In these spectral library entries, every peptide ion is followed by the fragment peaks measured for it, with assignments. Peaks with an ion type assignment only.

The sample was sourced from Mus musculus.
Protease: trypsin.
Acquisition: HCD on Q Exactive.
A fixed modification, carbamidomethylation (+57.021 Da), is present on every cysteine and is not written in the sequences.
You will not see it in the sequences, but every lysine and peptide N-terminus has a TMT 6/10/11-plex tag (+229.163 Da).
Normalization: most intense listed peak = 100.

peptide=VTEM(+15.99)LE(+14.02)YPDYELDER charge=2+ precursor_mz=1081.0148
112.087 4 imm(R-NH3)
136.076 8 imm(Y)
157.109 2 y1-H2O
158.093 7 y1-NH3
175.119 42 y1
185.092 2 PD-CO internal
213.087 7 PD internal
230.170 91 tag ion
245.077 3 DE internal
286.151 7 y2-H2O
287.135 8 y2-NH3
293.113 5 YE internal
301.244 29 a1
304.162 100 y2
329.239 33 b1
376.150 5 YPD internal
402.291 3 a2
412.275 2 b2-H2O
419.188 2 y3
430.287 12 b2
505.195 4 PDYE internal
531.335 10 a3
532.273 7 y4
559.329 27 b3
642.366 23 b4-CH4SO
706.365 4 b4
755.451 17 b5-CH4SO
819.446 3 b5
824.378 26 y6
898.508 24 b6-CH4SO
962.504 4 b6
1036.458 9 y8
1049.015 11 p-CH4SO++
1061.575 7 b7-CH4SO
1199.518 2 y9
How sure: 90%

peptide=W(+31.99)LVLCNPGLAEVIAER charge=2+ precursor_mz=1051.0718
112.087 4 imm(R-NH3)
155.082 10 PG internal
158.093 7 y1-NH3
175.119 39 y1
201.087 6 AE internal
230.171 30 tag ion
268.166 7 PGL internal
269.125 5 NPG internal
304.162 4 y2
339.203 7 PGLA internal
358.174 4 y3-NH3
375.200 8 y3
420.245 33 a1
448.240 100 b1
468.246 9 PGLAE internal
488.283 6 y4
533.329 45 a2
561.324 66 b2
567.315 5 PGLAEV internal
587.352 18 y5
632.398 19 a3
660.393 62 b3
773.477 26 b4
787.430 5 y7
905.512 6 a5
933.509 12 b5
957.539 5 y9
1047.551 20 b6
1054.591 24 y10
1168.635 7 y11
1328.665 10 y12
1329.668 12 y12 M+1
1441.751 13 y13
1442.750 16 y13 M+1
1540.823 5 y14
1541.825 7 y14 M+1
How sure: 90%